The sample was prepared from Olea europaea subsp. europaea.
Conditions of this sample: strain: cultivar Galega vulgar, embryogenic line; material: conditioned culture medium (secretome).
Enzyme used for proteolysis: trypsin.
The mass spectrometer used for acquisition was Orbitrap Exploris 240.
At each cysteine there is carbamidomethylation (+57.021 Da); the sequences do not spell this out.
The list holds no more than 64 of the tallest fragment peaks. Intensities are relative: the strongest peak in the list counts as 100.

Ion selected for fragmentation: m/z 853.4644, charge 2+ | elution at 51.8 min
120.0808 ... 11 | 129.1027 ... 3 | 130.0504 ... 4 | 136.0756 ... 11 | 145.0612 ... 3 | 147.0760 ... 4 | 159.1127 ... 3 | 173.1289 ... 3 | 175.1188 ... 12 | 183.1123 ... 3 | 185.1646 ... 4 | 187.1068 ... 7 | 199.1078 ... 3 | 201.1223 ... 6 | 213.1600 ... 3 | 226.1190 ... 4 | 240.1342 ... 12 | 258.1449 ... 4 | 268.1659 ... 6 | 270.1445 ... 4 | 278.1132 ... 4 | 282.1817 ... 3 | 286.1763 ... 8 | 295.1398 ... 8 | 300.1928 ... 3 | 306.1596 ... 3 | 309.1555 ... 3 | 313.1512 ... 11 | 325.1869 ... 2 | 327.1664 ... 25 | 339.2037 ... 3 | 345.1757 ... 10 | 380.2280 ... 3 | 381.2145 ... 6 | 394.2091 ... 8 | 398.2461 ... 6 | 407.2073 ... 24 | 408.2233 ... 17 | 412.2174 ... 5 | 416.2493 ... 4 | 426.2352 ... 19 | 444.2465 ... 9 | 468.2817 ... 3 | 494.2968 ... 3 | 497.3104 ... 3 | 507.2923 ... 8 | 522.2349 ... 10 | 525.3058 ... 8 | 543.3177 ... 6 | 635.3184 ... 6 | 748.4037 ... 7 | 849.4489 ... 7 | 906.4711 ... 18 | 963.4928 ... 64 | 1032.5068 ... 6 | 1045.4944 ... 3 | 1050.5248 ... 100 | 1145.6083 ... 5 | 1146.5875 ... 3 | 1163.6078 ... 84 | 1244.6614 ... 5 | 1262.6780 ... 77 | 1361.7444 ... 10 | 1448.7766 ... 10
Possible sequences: {"GSISVVLSGGTLIDTMR": "high, 99%"}
PTMs: none; Theoretical neutral mass: 1704.9080 Da; Error: +3.6 ppm; Share of listed intensity explained: 81%; Species: Olea europaea; Order taken from the database: G1-S2
Fragment annotation:
- y1, 175.1188
- y2, 306.1596
- y3, 407.2073
- y4, 522.2349
- y5, 635.3184
- y6, 748.4037
- y7, 849.4489
- y8, 906.4711
- y9, 963.4928
- y10, 1050.5248
- y11, 1163.6078
- y12, 1262.6780
- y13, 1361.7444
- y14, 1448.7766
- b2, 145.0612
- b3, 258.1449
- b4, 345.1757
- b5, 444.2465
- b6, 543.3177
- y10-H2O, 1032.5068
- y11-H2O, 1145.6083
- y11-NH3, 1146.5875
- y12-H2O, 1244.6614
- b3-H2O, 240.1342
- b4-H2O, 327.1664
- b5-H2O, 426.2352
- b6-H2O, 525.3058
- a5, 416.2493
- int. SV-CO, 159.1127
- int. SI-CO, 173.1289
- int. SI-H2O, 183.1123
- int. VL-CO, 185.1646
- int. SV, 187.1068
- int. SI, 201.1223
- int. VL, 213.1600
- int. SVV-H2O, 268.1659
- int. ISV-H2O, 282.1817
- int. SVV, 286.1763
- int. ISV, 300.1928